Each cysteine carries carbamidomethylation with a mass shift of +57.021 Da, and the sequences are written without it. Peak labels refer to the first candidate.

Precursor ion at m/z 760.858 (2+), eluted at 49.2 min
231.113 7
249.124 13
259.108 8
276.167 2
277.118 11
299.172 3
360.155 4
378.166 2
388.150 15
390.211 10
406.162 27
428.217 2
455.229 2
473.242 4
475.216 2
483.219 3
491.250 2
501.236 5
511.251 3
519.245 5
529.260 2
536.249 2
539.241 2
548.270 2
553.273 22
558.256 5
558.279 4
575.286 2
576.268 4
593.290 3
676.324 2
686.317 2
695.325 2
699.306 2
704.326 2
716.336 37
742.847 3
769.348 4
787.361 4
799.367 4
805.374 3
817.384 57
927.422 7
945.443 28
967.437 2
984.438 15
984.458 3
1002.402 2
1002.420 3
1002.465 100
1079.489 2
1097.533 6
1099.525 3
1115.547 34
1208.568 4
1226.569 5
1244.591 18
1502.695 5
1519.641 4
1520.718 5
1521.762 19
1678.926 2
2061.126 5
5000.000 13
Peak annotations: 249.12 [a2], 259.11 [b2-H2O], 276.17 [y2], 277.12 [b2], 299.17 [int(LGQ)], 378.17 [a3], 388.15 [b3-H2O], 390.21 [y3], 406.16 [b3], 428.22 [int(ELGQ)], 491.25 [a4], 501.24 [b4-H2O], 519.25 [b4], 536.25 [y4-NH3], 548.27 [a5], 553.27 [y4], 558.26 [b5-H2O], 558.28 [y9++], 576.27 [b5], 686.32 [b6-H2O], 699.31 [y5-NH3], 704.33 [b6], 716.34 [y5], 787.36 [b7-H2O], 799.37 [y6-H2O], 805.37 [b7], 817.38 [y6], 945.44 [y7], 984.46 [y8-H2O], 1002.47 [y8], 1097.53 [y9-H2O], 1115.55 [y9], 1244.59 [y10]
Peptide matches:
#1 EFELGQTYYNTR	0.99
Chemical formula: C68H97N17O23
Calculated mass: 1519.6943 Da
Intensity explained: 76%
Bond coverage: 9 of 11
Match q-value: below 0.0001
Order not shown by the fragments: E1-F2, T11-R12

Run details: Source organism: Adineta vaga. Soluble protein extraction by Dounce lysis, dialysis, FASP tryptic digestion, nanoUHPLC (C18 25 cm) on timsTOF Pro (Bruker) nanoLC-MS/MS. Conditions of this sample: material: whole animal soluble protein extract. Proteins were subjected to digestion with trypsin. Acquisition instrument: timsTOF Pro.